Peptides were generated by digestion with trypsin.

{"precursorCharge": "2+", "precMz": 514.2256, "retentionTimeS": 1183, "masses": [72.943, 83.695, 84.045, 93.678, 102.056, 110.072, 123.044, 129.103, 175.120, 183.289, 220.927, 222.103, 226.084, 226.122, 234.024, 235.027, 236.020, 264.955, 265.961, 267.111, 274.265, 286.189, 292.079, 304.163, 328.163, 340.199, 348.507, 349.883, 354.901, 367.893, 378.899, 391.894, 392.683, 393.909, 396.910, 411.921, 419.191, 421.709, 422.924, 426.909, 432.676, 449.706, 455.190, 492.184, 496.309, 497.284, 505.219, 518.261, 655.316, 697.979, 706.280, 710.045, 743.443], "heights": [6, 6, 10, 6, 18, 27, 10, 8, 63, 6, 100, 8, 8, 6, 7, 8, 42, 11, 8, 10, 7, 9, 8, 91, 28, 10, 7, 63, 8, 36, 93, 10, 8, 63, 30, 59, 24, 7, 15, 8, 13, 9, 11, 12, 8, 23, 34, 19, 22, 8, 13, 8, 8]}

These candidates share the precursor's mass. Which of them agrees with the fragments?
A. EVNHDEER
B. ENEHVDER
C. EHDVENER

Option B. Matched b and y ions stand at 3 for A, 8 for B and 4 for C.

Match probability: 99%
Fragment matches: 304.163 y2, 175.120 y1, 505.219 precursor-H2O++, 328.163 y5++, 110.072 imm. H, 419.191 y3, 655.316 y5, 518.261 y4, 102.056 a1, 706.280 b6-H2O, 492.184 b4-H2O, 84.045 imm. E-H2O, 449.706 y7++, 226.084 b2-H2O, 392.683 y6++